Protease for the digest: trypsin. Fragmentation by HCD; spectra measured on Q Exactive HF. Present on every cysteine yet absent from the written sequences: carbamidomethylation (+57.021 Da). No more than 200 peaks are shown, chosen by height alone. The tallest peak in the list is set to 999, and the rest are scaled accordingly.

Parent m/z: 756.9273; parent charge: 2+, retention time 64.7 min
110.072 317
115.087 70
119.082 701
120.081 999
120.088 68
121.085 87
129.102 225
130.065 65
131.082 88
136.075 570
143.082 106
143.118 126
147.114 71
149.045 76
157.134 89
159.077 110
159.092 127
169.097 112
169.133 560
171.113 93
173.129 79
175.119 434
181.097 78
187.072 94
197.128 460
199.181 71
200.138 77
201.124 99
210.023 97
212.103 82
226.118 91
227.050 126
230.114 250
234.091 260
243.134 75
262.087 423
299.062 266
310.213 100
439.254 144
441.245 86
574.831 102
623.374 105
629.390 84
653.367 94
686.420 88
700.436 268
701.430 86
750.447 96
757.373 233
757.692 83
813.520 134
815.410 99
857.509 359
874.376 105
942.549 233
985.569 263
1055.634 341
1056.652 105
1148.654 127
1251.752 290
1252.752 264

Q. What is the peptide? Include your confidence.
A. {"TCPVIELAQQLIK": "confident, 99%"}

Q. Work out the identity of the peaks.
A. 147.11: y1, 629.39: y5, 700.44: y6, 813.52: y7, 942.55: y8, 1055.63: y9, 1251.75: y11, 262.09: b2, 129.10: y1-18, 234.09: a2, 1252.75: y11 M+1

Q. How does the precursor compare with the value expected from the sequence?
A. That is an error of +1.3 ppm, since the calculated m/z is 756.9264.

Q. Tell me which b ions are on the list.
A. b2.

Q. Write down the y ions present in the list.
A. y1, y5, y6, y7, y8, y9 and y11.

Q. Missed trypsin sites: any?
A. Zero.